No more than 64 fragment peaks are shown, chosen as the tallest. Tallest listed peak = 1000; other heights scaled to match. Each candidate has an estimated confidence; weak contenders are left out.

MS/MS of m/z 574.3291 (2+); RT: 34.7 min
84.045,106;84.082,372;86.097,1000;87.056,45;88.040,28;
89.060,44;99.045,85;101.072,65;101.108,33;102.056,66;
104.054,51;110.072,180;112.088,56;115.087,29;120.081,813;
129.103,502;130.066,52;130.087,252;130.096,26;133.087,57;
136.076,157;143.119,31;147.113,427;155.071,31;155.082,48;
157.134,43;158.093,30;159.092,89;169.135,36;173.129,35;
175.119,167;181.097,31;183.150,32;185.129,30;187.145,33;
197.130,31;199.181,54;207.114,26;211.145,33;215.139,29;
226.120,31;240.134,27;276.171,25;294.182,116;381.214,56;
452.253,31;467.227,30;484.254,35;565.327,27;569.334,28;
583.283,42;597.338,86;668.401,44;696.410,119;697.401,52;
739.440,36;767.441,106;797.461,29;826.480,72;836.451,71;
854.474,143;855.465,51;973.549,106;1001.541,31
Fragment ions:
m/z 84.082: imm K-NH3
m/z 86.097: imm L/I
m/z 88.040: imm D
m/z 101.108: imm K
m/z 112.088: imm R-NH3
m/z 120.081: imm F
m/z 129.103: y1-H2O
m/z 130.087: y1-NH3
m/z 147.113: y1
m/z 185.129: a2
m/z 276.171: y2-H2O
m/z 294.182: y2
m/z 381.214: y3
m/z 452.253: y4
m/z 467.227: b4-NH3
m/z 484.254: b4
m/z 565.327: precursor-H2O++
m/z 597.338: b5
m/z 696.410: b6
m/z 767.441: b7
m/z 826.480: a8
m/z 854.474: b8
m/z 973.549: a9
m/z 1001.541: b9
Assignment: [+27.9949]-ALRDLVASFK, probability 35%; else something else, probability 65%
Observed mass: 1146.644 Da

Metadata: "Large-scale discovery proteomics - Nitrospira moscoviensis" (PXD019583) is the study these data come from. The biological source of the sample is Nitrospira moscoviensis. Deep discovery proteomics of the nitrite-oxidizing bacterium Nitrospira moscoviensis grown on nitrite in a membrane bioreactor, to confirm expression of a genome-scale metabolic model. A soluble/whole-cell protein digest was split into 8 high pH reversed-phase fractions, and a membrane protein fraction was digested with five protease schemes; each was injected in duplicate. The sample: strain: M-1; genome: NZ_CP011801.1; material: cells; medium: NOB mineral salts medium with nitrite; setting: membrane bioreactor, steady state; extract: membrane protein fraction (DDM solubilised). Digestion enzyme: trypsin. Source instrument: Q Exactive.